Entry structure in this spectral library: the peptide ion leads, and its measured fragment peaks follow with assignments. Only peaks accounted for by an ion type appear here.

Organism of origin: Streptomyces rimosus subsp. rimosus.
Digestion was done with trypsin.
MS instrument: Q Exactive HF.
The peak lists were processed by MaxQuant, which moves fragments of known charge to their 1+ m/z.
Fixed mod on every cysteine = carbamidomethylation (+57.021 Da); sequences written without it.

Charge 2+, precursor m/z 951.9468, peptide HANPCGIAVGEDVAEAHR
175.119(23%)[y1]  181.109(13%)[a2]  209.104(39%)[b2]
305.137(55%)[b3-H2O]  306.124(7%)[b3-NH3]  312.179(3%)[y2]
323.147(31%)[b3]  338.149(4%)[int EAH]  357.180(5%)[int AVGE]
383.216(8%)[y3]  428.199(4%)[int PCGI]  499.236(3%)[int PCGIA]
580.237(2%)[b5]  583.299(6%)[y5]  598.308(2%)[int PCGIAV]
637.253(4%)[b6]  682.365(18%)[y6]  750.346(6%)[b7]
790.889(6%)[y15++]  797.402(7%)[y7]  847.912(4%)[y16++]
920.457(6%)[b9]  926.436(3%)[y8]  983.459(33%)[y9]
1082.535(14%)[y10]  1153.563(30%)[y11]  1221.534(1%)[b12]
1266.660(3%)[y12]  1323.655(13%)[y13]  1563.745(7%)[y15-NH3]
1580.754(100%)[y15]  1677.770(4%)[y16-NH3]  1694.802(27%)[y16]
1765.840(3%)[y17]
Posterior probability: 0.99

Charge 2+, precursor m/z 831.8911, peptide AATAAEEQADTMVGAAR
115.087(7%)[a2]  143.082(23%)[b2]  145.097(8%)[int AT-CO]
155.082(6%)[int AT-H2O]  173.093(22%)[int AT]  175.120(33%)[y1]
200.102(6%)[int QA]  201.087(13%)[int AE]  226.119(45%)[b3-H2O]
228.134(15%)[int VGA]  244.129(42%)[b3]  246.156(12%)[y2]
297.157(47%)[b4-H2O]  315.166(25%)[b4]  358.209(7%)[a5]
368.195(16%)[b5-H2O]  374.215(44%)[y4]  386.203(18%)[b5]
458.192(6%)[int AEEQ]  473.283(19%)[y5]  497.238(14%)[b6-H2O]
515.251(7%)[b6]  604.327(12%)[y6]  626.276(5%)[b7-H2O]
644.290(5%)[b7]  705.372(56%)[y7]  820.403(48%)[y8]
891.436(91%)[y9]  1001.480(6%)[y10-H2O]  1002.471(14%)[y10-NH3]
1019.497(81%)[y10]  1130.528(18%)[y11-H2O]  1148.540(95%)[y11]
1259.575(10%)[y12-H2O]  1260.561(9%)[y12-NH3]  1277.581(100%)[y12]
1330.606(6%)[y13-H2O]  1348.620(77%)[y13]  1419.652(13%)[y14]
Posterior probability: 0.99

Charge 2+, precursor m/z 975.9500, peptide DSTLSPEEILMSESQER
173.129(2%)[int LS-CO]  175.120(8%)[y1]  183.113(2%)[int LS-H2O]
185.092(1%)[int SP]  187.144(3%)[int TL-CO]  197.129(2%)[int TL-H2O]
199.108(2%)[int PE-CO]  201.124(6%)[int LS]  203.067(2%)[b2]
215.140(5%)[int TL]  227.103(6%)[int PE]  243.135(3%)[int EI]
284.159(5%)[int STL-H2O]  286.104(26%)[b3-H2O]  302.173(3%)[int STL]
304.114(8%)[b3]  356.146(11%)[int PEE]  389.203(2%)[a4]
399.188(9%)[b4-H2O]  417.200(4%)[b4]  432.221(1%)[y3]
443.177(4%)[int SPEE]  469.233(8%)[int PEEI]  486.219(5%)[b5-H2O]
504.231(6%)[b5]  519.254(8%)[y4]  582.317(3%)[int PEEIL]
648.296(5%)[y5]  724.337(4%)[y12++]  735.328(20%)[y6]
866.370(25%)[y7]  954.445(1%)[b9-H2O]  979.454(31%)[y8]
1092.539(15%)[y9]  1203.574(2%)[y10-H2O]  1221.582(11%)[y10]
1350.628(7%)[y11]  1429.662(6%)[y12-H2O]  1447.677(100%)[y12]
1534.710(37%)[y13]  1647.786(3%)[y14]
Posterior probability: 0.99

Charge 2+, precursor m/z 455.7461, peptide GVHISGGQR
72.082(14%)[immonium V]  84.045(3%)[immonium Q-NH3]  86.097(15%)[immonium L/I]
101.072(3%)[immonium Q]  110.072(100%)[immonium H]  112.087(7%)[immonium R-NH3]
129.103(37%)[a2]  157.109(2%)[y1-H2O]  158.092(6%)[y1-NH3]
175.119(28%)[y1]  223.156(21%)[int HI-CO]  237.135(5%)[int VH]
251.151(13%)[int HI]  294.157(41%)[b3]  309.175(5%)[y6++]
417.223(8%)[y4]  487.230(4%)[y5-NH3]  504.254(68%)[y5]
617.338(50%)[y6]  754.398(43%)[y7]
Posterior probability: 0.99

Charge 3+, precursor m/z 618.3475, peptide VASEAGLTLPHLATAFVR
143.118(18%)[a2]  159.076(3%)[int AS]  171.113(16%)[b2]
175.119(9%)[y1]  187.144(2%)[int LT-CO]  189.087(5%)[int SE-CO]
197.128(3%)[int LT-H2O]  199.071(2%)[int SE-H2O]  201.086(2%)[int EA]
215.139(3%)[int LT]  217.082(7%)[int SE]  235.120(8%)[int PH]
240.135(2%)[b3-H2O]  242.151(2%)[int AGL]  258.145(3%)[b3]
270.108(5%)[int ASE-H2O]  288.120(4%)[int ASE]  343.197(3%)[int AGLT]
345.140(2%)[int SEAG]  348.203(1%)[int LPH]  369.177(2%)[b4-H2O]
440.214(2%)[b5-H2O]  492.294(2%)[y4]  593.343(3%)[y5]
664.382(15%)[y6]  777.465(15%)[y7]  914.524(17%)[y8]
994.551(2%)[y9-NH3]  1011.575(100%)[y9]  1124.658(11%)[y10]
1225.711(13%)[y11]  1395.815(8%)[y13]  1466.850(8%)[y14]
1682.922(4%)[y16]
Posterior probability: 0.99